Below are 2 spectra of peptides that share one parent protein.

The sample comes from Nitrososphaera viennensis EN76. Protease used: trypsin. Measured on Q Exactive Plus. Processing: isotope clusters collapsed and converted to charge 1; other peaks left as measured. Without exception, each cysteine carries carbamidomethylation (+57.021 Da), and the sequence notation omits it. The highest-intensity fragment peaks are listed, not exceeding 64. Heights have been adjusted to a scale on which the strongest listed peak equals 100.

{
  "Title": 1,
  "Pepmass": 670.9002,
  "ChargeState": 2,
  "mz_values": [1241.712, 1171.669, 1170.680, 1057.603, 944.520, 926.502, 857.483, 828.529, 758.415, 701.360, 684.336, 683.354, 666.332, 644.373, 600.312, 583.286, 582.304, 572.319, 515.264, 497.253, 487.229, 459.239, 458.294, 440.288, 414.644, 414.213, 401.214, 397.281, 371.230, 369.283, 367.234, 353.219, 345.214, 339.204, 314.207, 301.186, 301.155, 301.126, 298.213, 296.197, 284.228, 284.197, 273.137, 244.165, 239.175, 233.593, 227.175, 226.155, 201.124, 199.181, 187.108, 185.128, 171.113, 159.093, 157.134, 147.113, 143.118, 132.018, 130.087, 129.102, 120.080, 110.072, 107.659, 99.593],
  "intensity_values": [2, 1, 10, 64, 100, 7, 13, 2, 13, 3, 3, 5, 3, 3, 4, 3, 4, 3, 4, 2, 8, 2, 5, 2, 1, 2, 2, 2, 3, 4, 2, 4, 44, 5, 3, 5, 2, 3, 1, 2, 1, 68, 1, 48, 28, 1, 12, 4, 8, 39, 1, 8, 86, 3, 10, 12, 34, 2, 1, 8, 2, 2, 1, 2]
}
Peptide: VAIISVNWLTPK (0.99)
Annotation: {"y8+": 944.52, "b2+": 171.11, "b3+": 284.20, "y9+": 1057.60, "y2+": 244.17, "y3+": 345.21, "int. II-CO": 199.18, "a2+": 143.12, "y6+": 758.42, "y7+": 857.48, "y1+": 147.11, "int. II": 227.18, "y10+": 1170.68, "int. AI-CO": 157.13, "int. IS": 201.12, "y1-H2O+": 129.10, "int. AI": 185.13, "int. SVNW": 487.23, "y8-H2O+": 926.50, "y4+": 458.29, "a4+": 369.28, "int. NWLT": 515.26, "y2-H2O+": 226.16, "int. IIS": 314.21, "y5+": 644.37, "immonium W": 159.09, "b4+": 397.28, "int. NWL": 414.21, "int. IIS-H2O": 296.20, "y4-H2O+": 440.29, "y1-NH3+": 130.09, "int. SV": 187.11, "int. AII": 298.21}

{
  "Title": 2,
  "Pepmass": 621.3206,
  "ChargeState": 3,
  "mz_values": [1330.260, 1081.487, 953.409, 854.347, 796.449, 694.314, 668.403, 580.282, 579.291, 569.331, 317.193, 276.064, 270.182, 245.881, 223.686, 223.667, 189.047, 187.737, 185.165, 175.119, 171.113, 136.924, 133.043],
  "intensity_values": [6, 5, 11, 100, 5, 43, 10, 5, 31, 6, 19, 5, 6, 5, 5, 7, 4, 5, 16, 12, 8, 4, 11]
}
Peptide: VLGELGVLGAVCDFDAAR (0.99)
Annotation: {"y7+": 854.35, "y6+": 694.31, "y5+": 579.29, "y3+": 317.19, "a2+": 185.17, "y1+": 175.12, "immonium C(cam)": 133.04, "y8+": 953.41, "b7+": 668.40, "int. LG": 171.11, "b3+": 270.18, "b6+": 569.33, "y10+": 1081.49, "int. CD": 276.06}

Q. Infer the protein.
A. Putative oxidoreductase domain protein (NVIE_007640, A0A060HHE6).

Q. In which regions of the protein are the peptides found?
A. VLGELGVLGAVCDFDAAR (32-49), VAIISVNWLTPK (223-234).

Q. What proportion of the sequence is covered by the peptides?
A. Together they cover 30 out of 325 residues (9%).